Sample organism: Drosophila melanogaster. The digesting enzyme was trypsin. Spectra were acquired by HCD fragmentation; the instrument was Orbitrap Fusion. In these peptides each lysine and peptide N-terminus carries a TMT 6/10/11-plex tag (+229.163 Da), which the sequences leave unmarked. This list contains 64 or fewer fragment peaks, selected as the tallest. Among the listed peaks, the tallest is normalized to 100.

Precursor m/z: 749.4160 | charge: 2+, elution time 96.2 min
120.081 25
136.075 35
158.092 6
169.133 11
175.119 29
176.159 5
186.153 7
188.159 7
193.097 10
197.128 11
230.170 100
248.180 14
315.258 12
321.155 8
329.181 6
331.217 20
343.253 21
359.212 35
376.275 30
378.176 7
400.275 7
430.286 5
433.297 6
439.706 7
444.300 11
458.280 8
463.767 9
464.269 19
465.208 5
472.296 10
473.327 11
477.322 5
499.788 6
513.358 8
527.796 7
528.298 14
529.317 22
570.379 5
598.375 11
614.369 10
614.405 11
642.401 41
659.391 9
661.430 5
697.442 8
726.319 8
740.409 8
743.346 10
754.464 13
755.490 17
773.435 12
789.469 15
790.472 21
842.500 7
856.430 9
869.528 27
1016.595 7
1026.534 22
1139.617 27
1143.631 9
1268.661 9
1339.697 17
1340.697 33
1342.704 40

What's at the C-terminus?
Arginine, symbol R.

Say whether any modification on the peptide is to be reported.
No modifications to list.

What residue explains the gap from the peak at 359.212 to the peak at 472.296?
The residue mass of leucine or isoleucine (L/I) is 113.084, which matches the gap of 113.084.

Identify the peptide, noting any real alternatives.
ELGLINFSGYR - 0.99

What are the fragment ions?
y1 175.12
y6 743.35
y7 856.43
y9 1026.53
y10 1139.62
b1 359.21
b2 472.30
b3 529.32
b4 642.40
b5 755.49
b6 869.53
b7 1016.60
y1-NH3 158.09
y2-NH3 321.16
y3-NH3 378.18
y4-NH3 465.21
y6-NH3 726.32
b9-NH3 1143.63
a1 331.22
a2 444.30
a4 614.41
precursor-H2O++ 740.41
imm(F) 120.08
imm(Y) 136.08
whole tag 230.17

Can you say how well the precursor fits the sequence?
Using the theoretical m/z of 749.4168, one obtains an error of -1.0 ppm.

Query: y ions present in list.
y1, y6, y7, y9 and y10.

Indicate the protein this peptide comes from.
Alpha-galactosidase (CG5731, Q8MYY3), residues 362 to 372; number of other genes with the same peptide: 1.

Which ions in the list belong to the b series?
b1, b2, b3, b4, b5, b6 and b7.